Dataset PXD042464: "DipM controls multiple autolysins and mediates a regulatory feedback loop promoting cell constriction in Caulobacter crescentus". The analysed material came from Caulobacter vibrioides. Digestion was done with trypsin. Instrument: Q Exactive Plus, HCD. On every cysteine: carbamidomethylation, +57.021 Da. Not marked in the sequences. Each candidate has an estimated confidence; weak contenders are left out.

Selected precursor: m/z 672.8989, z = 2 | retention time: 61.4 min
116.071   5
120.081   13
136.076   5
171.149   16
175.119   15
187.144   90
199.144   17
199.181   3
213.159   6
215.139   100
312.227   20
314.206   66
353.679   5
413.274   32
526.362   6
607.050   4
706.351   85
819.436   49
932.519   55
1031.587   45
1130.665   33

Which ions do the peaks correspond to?
175.119 y1 +R | 706.351 y6 | 353.679 y6++ | 819.436 y7 +I | 932.519 y8 +I | 1031.587 y9 +V | 1130.665 y10 +V | 215.139 b2 +TI | 314.206 b3 +V | 413.274 b4 +V | 526.362 b5 +I | 187.144 a2 | 171.149 int. VV-CO | 199.144 int. VV | 213.159 int. IV | 312.227 int. IVV | 120.081 imm(F)

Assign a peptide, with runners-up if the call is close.
1. TIVVIIPSFAER, near certain

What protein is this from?
cysteine synthase (CCNA_03740, A0A0H3CE62), residues 307 to 318.

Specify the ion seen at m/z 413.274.
The annotation at m/z 413.274 is b4, which stands for the first 4 residues (TIVV), charge 1+.